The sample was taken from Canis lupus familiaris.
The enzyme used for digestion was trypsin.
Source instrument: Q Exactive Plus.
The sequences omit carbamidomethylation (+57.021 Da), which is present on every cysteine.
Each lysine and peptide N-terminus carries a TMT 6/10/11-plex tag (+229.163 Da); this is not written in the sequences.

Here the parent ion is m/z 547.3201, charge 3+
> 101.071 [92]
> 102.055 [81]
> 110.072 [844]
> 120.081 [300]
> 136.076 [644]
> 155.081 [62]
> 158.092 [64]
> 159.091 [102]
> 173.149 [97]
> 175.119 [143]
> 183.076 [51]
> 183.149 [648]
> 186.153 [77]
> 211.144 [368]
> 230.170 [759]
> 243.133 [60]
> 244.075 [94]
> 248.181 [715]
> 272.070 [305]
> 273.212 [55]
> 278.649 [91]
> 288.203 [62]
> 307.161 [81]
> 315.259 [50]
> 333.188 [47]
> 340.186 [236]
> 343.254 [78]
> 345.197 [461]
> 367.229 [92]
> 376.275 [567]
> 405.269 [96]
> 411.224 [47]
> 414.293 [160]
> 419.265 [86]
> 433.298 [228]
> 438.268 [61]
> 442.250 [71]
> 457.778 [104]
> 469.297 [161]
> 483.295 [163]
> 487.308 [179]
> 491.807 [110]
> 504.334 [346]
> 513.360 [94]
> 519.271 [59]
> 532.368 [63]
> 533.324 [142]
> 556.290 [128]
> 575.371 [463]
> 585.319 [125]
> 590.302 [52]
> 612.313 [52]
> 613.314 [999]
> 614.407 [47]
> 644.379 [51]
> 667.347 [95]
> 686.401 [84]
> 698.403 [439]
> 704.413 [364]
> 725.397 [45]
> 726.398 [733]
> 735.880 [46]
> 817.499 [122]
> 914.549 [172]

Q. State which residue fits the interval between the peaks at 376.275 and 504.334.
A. The peaks are 128.059 apart, matching glutamine (Q) with residue mass 128.059.

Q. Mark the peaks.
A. 101.071: Imm-Q, 102.055: Imm-E, 230.170: whole tag, 340.186: int PLE, 345.197: b1, 376.275: y1, 411.224: int PLEA, 442.250: b2, 457.778: y6++, 487.308: y2-NH3, 504.334: y2, 556.290: b3, 575.371: y3, 585.319: a4, 613.314: b4, 686.401: y4-H2O, 698.403: a5, 704.413: y4, 726.398: b5, 817.499: y5, 914.549: y6

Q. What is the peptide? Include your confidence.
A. DPNGLPLEAQK - 99%

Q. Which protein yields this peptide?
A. Plasma retinol-binding protein (A0A8C0N622), residues 318 to 328 (other genes whose proteins hold it: 3).

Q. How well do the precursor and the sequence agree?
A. From the calculated m/z, 547.3188, an error of +2.3 ppm follows.

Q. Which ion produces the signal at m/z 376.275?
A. The signal at m/z 376.275 corresponds to y1, namely the last residue (K), charge 1+.

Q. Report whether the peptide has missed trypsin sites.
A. None.